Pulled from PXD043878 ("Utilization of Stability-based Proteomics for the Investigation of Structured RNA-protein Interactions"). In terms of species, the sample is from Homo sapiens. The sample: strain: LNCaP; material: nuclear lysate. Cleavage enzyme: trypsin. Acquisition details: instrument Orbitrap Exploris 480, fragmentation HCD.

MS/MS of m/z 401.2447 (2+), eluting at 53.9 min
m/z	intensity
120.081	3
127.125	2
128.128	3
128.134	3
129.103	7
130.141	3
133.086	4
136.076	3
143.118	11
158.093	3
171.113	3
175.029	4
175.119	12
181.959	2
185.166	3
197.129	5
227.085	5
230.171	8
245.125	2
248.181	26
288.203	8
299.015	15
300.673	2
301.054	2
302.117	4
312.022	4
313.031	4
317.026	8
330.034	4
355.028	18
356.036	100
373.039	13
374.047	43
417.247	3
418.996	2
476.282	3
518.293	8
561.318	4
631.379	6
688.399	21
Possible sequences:
1. LGLTEIR, probability 45%
2. LGITQ(deam)LR, probability 45%
More than one peptide fits the precursor and some of the fragments.
Peak labels for the first candidate:
mz,ion
143.118,a2
158.093,y1-NH3
171.113,b2
175.119,y1
288.203,y2
417.247,y3
518.293,y4
631.379,y5
688.399,y6